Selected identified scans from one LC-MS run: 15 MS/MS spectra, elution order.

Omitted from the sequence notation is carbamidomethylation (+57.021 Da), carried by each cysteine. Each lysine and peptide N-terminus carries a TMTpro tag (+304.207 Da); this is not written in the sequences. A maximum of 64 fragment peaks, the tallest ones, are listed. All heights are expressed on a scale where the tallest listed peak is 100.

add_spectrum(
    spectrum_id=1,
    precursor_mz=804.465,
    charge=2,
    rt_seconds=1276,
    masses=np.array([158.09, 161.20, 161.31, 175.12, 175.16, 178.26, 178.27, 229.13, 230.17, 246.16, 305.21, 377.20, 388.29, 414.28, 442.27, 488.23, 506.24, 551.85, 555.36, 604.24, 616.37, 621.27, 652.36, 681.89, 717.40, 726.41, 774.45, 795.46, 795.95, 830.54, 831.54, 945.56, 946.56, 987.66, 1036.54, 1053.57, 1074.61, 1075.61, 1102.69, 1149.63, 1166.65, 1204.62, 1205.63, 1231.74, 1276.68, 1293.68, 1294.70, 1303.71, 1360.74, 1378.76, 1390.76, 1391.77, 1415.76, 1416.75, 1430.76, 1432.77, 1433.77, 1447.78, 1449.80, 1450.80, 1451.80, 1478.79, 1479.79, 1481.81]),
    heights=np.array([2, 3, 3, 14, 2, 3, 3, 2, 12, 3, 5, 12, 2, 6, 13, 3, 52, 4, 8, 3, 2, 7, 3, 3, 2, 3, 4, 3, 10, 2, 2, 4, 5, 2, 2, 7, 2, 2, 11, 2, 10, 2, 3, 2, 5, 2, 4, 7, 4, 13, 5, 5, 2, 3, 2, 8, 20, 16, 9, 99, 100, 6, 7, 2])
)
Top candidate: HLKDEMAR
Reliability: 0.99
Backbone bonds with an ion: 7 of 7 | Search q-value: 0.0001 | Source protein: Desmin (Des, P31001) | Neutral mass: 1606.915 Da | Stretches of unproven order: none
Fragment annotation: 506.24 = y4; 175.12 = y1; 442.27 = b1; 377.20 = y3; 1102.69 = b4; 795.95 = p-NH3²⁺; 1166.65 = y7; 555.36 = b2; 621.27 = y5; 1053.57 = y6; 414.28 = a1; 305.21 = tag ion; 551.85 = b4²⁺; 488.23 = y4-H2O; 604.24 = y5-NH3; 795.46 = p-H2O²⁺; 681.89 = b6²⁺; 246.16 = y2; 717.40 = b7²⁺; 158.09 = y1-NH3; 1149.63 = y7-NH3; 616.37 = b5²⁺; 1036.54 = y6-NH3; 987.66 = b3; 229.13 = y2-NH3

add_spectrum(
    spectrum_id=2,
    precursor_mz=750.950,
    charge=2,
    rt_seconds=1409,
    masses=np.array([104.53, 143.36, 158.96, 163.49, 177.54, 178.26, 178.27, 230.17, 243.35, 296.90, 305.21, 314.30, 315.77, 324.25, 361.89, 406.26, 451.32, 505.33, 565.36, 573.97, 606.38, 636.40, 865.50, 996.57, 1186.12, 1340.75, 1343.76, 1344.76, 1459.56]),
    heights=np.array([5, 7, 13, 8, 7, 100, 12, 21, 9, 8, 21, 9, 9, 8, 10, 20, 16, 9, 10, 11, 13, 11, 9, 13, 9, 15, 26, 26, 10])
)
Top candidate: TVTSATANK
Reliability: 0.99
Backbone bonds with an ion: 6 of 8 | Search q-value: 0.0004 | Source protein: Selenoprotein P (Selenop, P70274) | Neutral mass: 1499.885 Da | Stretches of unproven order: S4-T6
Fragment annotation: 305.21 = tag ion; 406.26 = b1; 451.32 = y1; 606.38 = b3; 996.57 = y7; 636.40 = y3; 565.36 = y2; 505.33 = b2; 865.50 = b6

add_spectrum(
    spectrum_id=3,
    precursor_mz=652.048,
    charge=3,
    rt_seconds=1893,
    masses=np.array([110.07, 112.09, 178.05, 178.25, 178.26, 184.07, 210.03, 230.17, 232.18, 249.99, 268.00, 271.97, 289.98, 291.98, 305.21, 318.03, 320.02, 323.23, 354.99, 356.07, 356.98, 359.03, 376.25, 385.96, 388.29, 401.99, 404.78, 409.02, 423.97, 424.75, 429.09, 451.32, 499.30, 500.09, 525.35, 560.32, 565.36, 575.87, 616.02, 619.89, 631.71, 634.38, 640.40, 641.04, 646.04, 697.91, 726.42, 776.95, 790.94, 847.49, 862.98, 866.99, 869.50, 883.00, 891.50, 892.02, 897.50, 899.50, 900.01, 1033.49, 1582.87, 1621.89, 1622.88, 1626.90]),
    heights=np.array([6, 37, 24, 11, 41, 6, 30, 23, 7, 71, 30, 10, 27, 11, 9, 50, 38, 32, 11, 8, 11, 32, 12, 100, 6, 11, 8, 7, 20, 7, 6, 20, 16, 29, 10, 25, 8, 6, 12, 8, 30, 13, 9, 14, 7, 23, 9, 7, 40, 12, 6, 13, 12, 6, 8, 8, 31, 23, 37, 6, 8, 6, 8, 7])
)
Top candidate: AKLQTENGELSR
Reliability: 0.90
Backbone bonds with an ion: 6 of 11 | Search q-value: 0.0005 | Source protein: Myosin-7 (Myh7, Q91Z83) | Neutral mass: 1953.122 Da | Stretches of unproven order: N7-R12
Fragment annotation: 112.09 = R-NH3 immonium; 376.25 = b1; 525.35 = b4²⁺; 640.40 = b6²⁺; 305.21 = tag ion; 404.78 = b2²⁺; 646.04 = p-H2O³⁺; 1033.49 = y9; 575.87 = b5²⁺

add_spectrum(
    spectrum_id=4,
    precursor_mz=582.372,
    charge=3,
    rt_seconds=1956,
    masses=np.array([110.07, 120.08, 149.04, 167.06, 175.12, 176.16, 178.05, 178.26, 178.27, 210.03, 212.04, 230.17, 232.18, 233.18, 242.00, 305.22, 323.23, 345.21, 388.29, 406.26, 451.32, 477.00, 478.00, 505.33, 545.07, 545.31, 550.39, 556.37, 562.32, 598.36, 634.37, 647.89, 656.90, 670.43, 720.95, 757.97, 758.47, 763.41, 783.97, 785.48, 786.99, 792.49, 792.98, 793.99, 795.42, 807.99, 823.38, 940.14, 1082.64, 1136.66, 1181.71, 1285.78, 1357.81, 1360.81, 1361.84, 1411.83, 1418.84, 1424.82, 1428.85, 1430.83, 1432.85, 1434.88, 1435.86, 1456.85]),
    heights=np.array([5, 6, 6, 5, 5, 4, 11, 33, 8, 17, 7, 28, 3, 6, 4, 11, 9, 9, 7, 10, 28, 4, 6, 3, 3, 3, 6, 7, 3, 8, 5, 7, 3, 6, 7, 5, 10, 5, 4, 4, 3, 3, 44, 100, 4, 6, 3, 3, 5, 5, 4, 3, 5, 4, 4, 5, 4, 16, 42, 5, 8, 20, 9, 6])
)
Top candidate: TVEEKVK
Reliability: 0.90
Backbone bonds with an ion: 6 of 6 | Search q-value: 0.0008 | Source protein: Trifunctional enzyme subunit alpha, mitochondrial (Hadha, Q8BMS1) | Neutral mass: 1744.094 Da | Stretches of unproven order: none
Fragment annotation: 451.32 = y1; 305.22 = tag ion; 406.26 = b1; 598.36 = b5²⁺; 556.37 = y4²⁺; 647.89 = b6²⁺; 550.39 = y2; 670.43 = y6²⁺; 634.37 = b3; 763.41 = b4; 505.33 = b2

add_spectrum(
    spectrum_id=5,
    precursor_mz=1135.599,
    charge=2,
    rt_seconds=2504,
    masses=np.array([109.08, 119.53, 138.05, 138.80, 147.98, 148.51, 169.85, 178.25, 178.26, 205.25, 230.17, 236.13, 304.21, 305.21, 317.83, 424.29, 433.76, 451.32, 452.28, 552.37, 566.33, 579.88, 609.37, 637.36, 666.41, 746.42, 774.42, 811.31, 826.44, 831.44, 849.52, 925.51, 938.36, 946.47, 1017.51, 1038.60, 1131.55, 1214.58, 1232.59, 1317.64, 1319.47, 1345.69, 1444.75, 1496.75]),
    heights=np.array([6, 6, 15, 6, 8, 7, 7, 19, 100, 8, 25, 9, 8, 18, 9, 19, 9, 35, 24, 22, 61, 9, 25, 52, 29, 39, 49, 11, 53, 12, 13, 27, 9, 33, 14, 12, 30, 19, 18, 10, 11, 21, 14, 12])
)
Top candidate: FNAHGDANTIVCNTK
Reliability: 0.99
Backbone bonds with an ion: 14 of 14 | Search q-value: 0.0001 | Source protein: Galectin-1 (Lgals1, P16045) | Neutral mass: 2269.183 Da | Stretches of unproven order: none
Fragment annotation: 566.33 = b2; 826.44 = y4; 637.36 = b3; 774.42 = b4; 746.42 = a4; 451.32 = y1; 946.47 = b6; 1131.55 = b8; 666.41 = y3; 925.51 = y5; 609.37 = a3; 452.28 = b1; 552.37 = y2; 1345.69 = b10; 1214.58 = b9-H2O; 424.29 = a1; 305.21 = tag ion; 1232.59 = b9; 1444.75 = b11; 1017.51 = b7; 1038.60 = y6; 831.44 = b5

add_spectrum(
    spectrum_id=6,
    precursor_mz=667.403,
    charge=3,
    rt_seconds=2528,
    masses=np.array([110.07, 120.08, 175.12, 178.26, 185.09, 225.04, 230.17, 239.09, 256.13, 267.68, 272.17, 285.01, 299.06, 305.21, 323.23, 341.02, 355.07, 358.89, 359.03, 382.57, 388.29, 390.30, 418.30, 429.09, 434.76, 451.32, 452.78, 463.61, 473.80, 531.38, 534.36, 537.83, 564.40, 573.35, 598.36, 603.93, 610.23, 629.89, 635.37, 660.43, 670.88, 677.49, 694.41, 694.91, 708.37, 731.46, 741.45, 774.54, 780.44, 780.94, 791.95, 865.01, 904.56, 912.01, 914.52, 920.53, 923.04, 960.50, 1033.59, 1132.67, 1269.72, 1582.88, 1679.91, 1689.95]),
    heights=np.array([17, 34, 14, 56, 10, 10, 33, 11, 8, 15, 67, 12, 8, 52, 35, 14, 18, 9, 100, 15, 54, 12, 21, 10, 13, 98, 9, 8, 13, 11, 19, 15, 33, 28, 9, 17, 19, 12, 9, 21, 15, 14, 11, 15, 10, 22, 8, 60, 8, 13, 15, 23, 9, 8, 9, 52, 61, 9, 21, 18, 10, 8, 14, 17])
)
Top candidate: ILEAHVEAKEPR
Reliability: 0.90
Backbone bonds with an ion: 9 of 11 | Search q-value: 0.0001 | Source protein: Tripartite motif-containing protein 72 (Trim72, Q1XH17) | Neutral mass: 1999.187 Da | Stretches of unproven order: A8-E10
Fragment annotation: 272.17 = y2; 305.21 = tag ion; 865.01 = b10²⁺; 731.46 = b4; 1033.59 = y6; 418.30 = b1; 660.43 = b3; 1132.67 = y7; 110.07 = H immonium; 791.95 = y11²⁺; 670.88 = y9²⁺; 175.12 = y1; 434.76 = b5²⁺; 390.30 = a1; 531.38 = b2; 1269.72 = y8; 635.37 = y8²⁺; 904.56 = y5; 452.78 = y5²⁺; 1582.88 = y11

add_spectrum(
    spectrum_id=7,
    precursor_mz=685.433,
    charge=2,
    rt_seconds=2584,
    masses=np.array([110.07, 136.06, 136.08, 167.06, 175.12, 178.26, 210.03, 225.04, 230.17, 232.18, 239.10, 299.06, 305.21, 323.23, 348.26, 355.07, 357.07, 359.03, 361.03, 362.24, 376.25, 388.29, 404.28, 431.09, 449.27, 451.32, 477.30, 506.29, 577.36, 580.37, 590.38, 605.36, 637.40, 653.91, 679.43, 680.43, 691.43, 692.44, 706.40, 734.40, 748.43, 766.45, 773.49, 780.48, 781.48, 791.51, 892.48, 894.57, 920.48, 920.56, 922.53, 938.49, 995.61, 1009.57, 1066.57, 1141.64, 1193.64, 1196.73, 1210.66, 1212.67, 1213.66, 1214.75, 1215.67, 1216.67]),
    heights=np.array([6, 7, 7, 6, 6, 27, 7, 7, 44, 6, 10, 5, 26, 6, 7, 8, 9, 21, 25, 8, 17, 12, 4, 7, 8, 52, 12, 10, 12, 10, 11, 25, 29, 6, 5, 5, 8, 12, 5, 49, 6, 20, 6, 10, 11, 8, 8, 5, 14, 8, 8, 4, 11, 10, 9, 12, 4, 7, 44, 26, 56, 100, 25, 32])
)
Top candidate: ATLTVEK
Reliability: 0.90
Backbone bonds with an ion: 6 of 6 | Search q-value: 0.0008 | Neutral mass: 1368.851 Da | Stretches of unproven order: none
Fragment annotation: 451.32 = y1; 305.21 = tag ion; 376.25 = b1; 477.30 = b2; 590.38 = b3; 780.48 = y4; 580.37 = y2; 691.43 = b4; 348.26 = a1; 679.43 = y3
Looks chimeric with: GSGVEWK (2+, m/z 685.90): 449.27 = b2; 506.29 = b3; 605.36 = b4; 637.40 = y2; 734.40 = b5; 766.45 = y3; 920.48 = b6; 922.53 = y5; 1009.57 = y6

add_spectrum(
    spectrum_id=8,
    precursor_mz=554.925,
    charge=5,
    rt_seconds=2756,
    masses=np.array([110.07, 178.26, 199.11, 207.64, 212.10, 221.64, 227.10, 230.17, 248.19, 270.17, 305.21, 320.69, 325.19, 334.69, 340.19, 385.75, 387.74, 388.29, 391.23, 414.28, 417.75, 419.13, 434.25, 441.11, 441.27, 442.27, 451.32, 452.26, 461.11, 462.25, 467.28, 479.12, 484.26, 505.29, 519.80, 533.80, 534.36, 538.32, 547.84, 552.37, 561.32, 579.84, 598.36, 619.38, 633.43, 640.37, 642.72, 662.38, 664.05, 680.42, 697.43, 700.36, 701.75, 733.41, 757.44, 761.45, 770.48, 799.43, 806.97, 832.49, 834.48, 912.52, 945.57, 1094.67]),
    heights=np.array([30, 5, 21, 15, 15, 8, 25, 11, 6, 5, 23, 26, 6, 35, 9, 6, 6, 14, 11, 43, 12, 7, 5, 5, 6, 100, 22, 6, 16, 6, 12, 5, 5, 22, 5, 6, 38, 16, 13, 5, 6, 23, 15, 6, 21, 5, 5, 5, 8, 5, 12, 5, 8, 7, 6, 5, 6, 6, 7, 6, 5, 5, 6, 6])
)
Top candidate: HPELADKNVPNLHVM(ox)K
Reliability: 0.99
Backbone bonds with an ion: 14 of 15 | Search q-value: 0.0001 | Neutral mass: 2769.589 Da | Stretches of unproven order: P10-N11
Fragment annotation: 442.27 = b1; 414.28 = a1; 534.36 = y2-CH4SO; 334.69 = b3²⁺; 110.07 = H immonium; 227.10 = internal-PE; 579.84 = y7²⁺; 305.21 = tag ion; 505.29 = b8³⁺; 451.32 = y1; 633.43 = y3-CH4SO; 199.11 = internal-PE-CO; 538.32 = b9³⁺; 598.36 = y2; 212.10 = internal-PN; 547.84 = y7-CH4SO²⁺; 417.75 = y4²⁺; 697.43 = y3; 467.28 = b7³⁺; 391.23 = b4²⁺; 340.19 = internal-PEL; 701.75 = y13³⁺; 664.05 = y12³⁺; 221.64 = b1²⁺; 733.41 = internal-ADKN; 806.97 = b9²⁺; 757.44 = b8²⁺; 325.19 = internal-PNL; 561.32 = internal-PNLHV; 1094.67 = y7-CH4SO; 462.25 = internal-PNLH; 770.48 = y4-CH4SO; 385.75 = y4-CH4SO²⁺; 619.38 = internal-ADK; 484.26 = b6²⁺; 834.48 = y4; 662.38 = internal-DKN; 761.45 = internal-DKNV; 640.37 = y11³⁺; 270.17 = b2²⁺; 912.52 = b11²⁺

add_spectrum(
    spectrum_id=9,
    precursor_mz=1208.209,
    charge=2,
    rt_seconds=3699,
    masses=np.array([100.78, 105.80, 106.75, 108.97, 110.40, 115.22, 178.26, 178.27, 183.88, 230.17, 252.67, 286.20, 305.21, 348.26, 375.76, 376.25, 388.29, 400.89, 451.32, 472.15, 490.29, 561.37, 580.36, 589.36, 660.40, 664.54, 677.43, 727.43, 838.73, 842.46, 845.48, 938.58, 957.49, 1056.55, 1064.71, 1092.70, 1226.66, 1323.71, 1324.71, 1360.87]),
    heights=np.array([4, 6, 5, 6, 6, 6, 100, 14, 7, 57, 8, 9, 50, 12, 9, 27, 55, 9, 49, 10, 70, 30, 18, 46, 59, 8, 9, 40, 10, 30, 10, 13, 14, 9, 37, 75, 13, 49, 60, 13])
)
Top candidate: ANVAKPGLVDDFEK
Reliability: 0.99
Backbone bonds with an ion: 12 of 13 | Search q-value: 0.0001 | Source protein: ATP synthase peripheral stalk subunit d, mitochondrial (Atp5pd, Q9DCX2) | Neutral mass: 2414.403 Da | Stretches of unproven order: G7-L8
Fragment annotation: 1092.70 = b5; 490.29 = b2; 1324.71 = y9 isotope; 660.40 = b4; 305.21 = tag ion; 451.32 = y1; 1323.71 = y9; 589.36 = b3; 727.43 = y3; 1064.71 = a5; 561.37 = a3; 842.46 = y4; 376.25 = b1; 580.36 = y2; 957.49 = y5; 1226.66 = y8; 348.26 = a1; 1056.55 = y6

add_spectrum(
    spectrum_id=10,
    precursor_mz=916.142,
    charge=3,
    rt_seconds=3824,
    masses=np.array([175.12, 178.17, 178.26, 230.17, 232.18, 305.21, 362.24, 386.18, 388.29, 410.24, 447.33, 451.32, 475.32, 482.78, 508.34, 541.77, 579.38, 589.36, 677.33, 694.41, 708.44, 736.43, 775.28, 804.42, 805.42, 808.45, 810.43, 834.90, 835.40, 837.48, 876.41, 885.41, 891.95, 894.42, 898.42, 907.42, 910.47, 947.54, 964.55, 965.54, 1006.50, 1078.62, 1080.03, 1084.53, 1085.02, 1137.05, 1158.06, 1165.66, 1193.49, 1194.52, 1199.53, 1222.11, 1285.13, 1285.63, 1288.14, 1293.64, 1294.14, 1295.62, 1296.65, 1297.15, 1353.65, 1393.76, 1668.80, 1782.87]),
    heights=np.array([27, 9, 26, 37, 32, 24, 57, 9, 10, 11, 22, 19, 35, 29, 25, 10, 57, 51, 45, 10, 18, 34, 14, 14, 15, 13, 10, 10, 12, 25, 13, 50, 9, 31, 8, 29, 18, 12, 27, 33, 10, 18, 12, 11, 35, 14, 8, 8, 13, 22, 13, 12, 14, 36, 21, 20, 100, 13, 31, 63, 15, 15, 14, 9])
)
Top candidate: GINFTQLSIDNCDRNDAGK
Reliability: 0.99
Backbone bonds with an ion: 15 of 18 | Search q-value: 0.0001 | Source protein: Titin (Ttn, A2ASS6) | Neutral mass: 2745.404 Da | Stretches of unproven order: I9-D10, N11-D13
Fragment annotation: 579.38 = y3; 362.24 = b1; 589.36 = b3; 677.33 = y9²⁺; 475.32 = b2; 736.43 = b4; 965.54 = b6; 482.78 = y6²⁺; 964.55 = y6; 837.48 = b5; 508.34 = y2; 305.21 = tag ion; 447.33 = a2; 451.32 = y1; 910.47 = p-NH3³⁺; 708.44 = a4; 1078.62 = b7; 1353.65 = y9; 1393.76 = b10; 1668.80 = y12; 808.45 = y5; 835.40 = y12²⁺ isotope; 1084.53 = b16²⁺; 694.41 = y4; 834.90 = y12²⁺; 386.18 = internal-DRN; 1782.87 = b13; 1165.66 = b8

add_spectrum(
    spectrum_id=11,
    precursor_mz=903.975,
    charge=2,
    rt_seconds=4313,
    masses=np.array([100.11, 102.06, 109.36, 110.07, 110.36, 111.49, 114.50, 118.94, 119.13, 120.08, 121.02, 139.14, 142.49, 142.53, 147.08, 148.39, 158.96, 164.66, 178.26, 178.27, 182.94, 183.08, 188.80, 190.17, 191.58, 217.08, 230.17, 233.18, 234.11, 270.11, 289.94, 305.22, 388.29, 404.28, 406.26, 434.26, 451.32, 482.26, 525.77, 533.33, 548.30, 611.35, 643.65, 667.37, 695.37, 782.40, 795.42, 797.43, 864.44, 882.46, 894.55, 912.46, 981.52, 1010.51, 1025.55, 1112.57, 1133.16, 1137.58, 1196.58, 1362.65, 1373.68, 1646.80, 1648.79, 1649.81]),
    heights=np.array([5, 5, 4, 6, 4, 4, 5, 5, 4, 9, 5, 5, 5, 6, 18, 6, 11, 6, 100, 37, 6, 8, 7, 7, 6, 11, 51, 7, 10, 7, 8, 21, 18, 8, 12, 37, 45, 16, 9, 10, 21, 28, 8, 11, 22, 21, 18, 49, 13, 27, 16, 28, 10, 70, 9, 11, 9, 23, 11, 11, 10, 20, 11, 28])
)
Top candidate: ENFSLDWCK
Reliability: 0.99
Backbone bonds with an ion: 8 of 8 | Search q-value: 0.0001 | Source protein: Thymidylate kinase (Dtymk, P97930) | Neutral mass: 1805.935 Da | Stretches of unproven order: none
Fragment annotation: 1010.51 = b6; 797.43 = y3; 451.32 = y1; 434.26 = b1; 611.35 = y2; 912.46 = y4; 695.37 = b3; 548.30 = b2; 305.22 = tag ion; 782.40 = b4; 406.26 = a1; 1196.58 = b7; 667.37 = a3; 1112.57 = y6; 1373.68 = y8; 1025.55 = y5; 120.08 = F immonium; 102.06 = E immonium

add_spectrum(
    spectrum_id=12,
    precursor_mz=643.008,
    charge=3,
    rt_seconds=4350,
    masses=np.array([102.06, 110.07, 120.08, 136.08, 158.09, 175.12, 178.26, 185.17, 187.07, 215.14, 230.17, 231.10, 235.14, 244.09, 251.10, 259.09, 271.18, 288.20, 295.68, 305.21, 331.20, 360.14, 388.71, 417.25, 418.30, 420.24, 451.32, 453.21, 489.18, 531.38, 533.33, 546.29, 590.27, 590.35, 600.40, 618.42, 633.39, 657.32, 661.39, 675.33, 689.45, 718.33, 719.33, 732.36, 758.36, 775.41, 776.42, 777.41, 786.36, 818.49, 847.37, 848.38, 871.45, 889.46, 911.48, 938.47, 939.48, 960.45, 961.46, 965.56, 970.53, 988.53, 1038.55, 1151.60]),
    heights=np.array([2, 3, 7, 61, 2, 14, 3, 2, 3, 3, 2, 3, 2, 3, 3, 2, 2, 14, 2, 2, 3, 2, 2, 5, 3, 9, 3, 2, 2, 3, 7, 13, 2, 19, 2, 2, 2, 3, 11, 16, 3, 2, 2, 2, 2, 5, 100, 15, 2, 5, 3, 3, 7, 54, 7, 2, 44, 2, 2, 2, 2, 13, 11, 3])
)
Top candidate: DLGADYVLTEEELR
Reliability: 0.99
Backbone bonds with an ion: 12 of 13 | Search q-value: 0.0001 | Source protein: Enoyl-[acyl-carrier-protein] reductase, mitochondrial (Mecr, Q9DCS3) | Neutral mass: 1926.002 Da | Stretches of unproven order: L8-T9
Fragment annotation: 776.42 = b5; 136.08 = Y immonium; 889.46 = y7; 939.48 = b6; 590.35 = b3; 675.33 = y5; 288.20 = y2; 175.12 = y1; 546.29 = y4; 988.53 = y8; 1038.55 = b7; 661.39 = b4; 420.24 = b1; 533.33 = b2; 911.48 = a6; 871.45 = y7-H2O; 417.25 = y3; 215.14 = internal-LT; 657.32 = y5-H2O; 244.09 = internal-GAD; 187.07 = internal-AD; 1151.60 = y9; 231.10 = internal-TE; 970.53 = y8-H2O; 259.09 = internal-EE; 102.06 = E immonium; 633.39 = a4; 271.18 = y2-NH3; 158.09 = y1-NH3; 305.21 = tag ion; 360.14 = internal-TEE; 489.18 = internal-TEEE

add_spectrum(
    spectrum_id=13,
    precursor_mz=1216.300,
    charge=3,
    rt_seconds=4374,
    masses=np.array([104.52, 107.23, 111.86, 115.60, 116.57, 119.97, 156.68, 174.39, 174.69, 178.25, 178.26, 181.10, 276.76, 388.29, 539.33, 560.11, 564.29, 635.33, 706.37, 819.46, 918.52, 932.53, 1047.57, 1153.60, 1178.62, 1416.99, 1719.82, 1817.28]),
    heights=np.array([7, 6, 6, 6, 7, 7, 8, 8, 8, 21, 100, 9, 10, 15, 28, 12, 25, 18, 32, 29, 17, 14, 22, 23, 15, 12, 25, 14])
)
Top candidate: SGDAAIVEMVPGKPM(ox)CVESFSQYPPLGR
Reliability: 0.90
Backbone bonds with an ion: 9 of 27 | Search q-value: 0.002 | Source protein: Elongation factor 1-alpha 2 (Eef1a2, P62631) | Neutral mass: 3645.878 Da | Stretches of unproven order: S1-D3, V10-K13, P14-Y23, P24-R28
Fragment annotation: 706.37 = b5; 819.46 = b6; 539.33 = y5; 564.29 = b3; 1719.82 = y15-CH4SO; 1047.57 = b8; 635.33 = b4; 918.52 = b7; 1178.62 = b9; 932.53 = b13²⁺

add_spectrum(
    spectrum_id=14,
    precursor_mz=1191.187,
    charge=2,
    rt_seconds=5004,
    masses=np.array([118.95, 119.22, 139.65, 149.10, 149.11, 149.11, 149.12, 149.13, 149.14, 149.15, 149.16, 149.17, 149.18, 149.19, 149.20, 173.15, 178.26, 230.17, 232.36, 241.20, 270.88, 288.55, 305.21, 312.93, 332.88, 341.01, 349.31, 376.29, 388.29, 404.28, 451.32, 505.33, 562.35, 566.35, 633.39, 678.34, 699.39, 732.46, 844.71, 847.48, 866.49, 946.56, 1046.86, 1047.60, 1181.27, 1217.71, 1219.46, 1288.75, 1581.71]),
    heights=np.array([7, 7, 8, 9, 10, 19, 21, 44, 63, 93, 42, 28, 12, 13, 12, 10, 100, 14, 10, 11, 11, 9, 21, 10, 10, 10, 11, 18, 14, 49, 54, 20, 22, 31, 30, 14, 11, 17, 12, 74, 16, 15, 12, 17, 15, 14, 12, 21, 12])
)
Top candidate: VTGAVDVTLGAVQNSVDK
Reliability: 0.99
Backbone bonds with an ion: 13 of 17 | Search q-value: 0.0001 | Source protein: Perilipin-3 (Plin3, Q9DBG5) | Neutral mass: 2380.359 Da | Stretches of unproven order: L9-G10, V12-Q13, N14-V16
Fragment annotation: 847.48 = b6; 451.32 = y1; 404.28 = b1; 566.35 = y2; 633.39 = b4; 562.35 = b3; 305.21 = tag ion; 1288.75 = b11; 505.33 = b2; 376.29 = a1; 1047.60 = b8; 732.46 = b5; 866.49 = y5; 946.56 = b7; 1217.71 = b10

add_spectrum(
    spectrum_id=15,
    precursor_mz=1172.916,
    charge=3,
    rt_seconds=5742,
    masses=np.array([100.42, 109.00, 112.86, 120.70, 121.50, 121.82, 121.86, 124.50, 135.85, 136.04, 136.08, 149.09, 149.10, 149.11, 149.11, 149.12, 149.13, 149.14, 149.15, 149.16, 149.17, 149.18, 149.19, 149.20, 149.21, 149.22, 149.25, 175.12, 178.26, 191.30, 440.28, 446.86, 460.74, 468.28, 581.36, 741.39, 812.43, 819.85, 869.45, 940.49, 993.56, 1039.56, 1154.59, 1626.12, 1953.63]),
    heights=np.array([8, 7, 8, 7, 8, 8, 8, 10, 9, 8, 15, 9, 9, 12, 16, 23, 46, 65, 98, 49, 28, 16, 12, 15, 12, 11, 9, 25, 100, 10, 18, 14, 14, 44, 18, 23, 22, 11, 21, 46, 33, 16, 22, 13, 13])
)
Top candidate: YLCAGAVDFYNNLENFNVDKEAGER
Reliability: 0.90
Backbone bonds with an ion: 10 of 24 | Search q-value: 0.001 | Source protein: Glycogen [starch] synthase, muscle (Gys1, Q9Z1E4) | Neutral mass: 3515.726 Da | Stretches of unproven order: F9-D19, K20-E24
Fragment annotation: 940.49 = b6; 468.28 = b1; 993.56 = y6; 175.12 = y1; 741.39 = b3; 812.43 = b4; 1154.59 = b8; 869.45 = b5; 581.36 = b2; 440.28 = a1; 1039.56 = b7; 136.08 = Y immonium

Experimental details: Source organism: Mus musculus. Conditions of this sample: material: heart. The protein sample was treated with trypsin for digestion. Acquired on Orbitrap Fusion Lumos with HCD.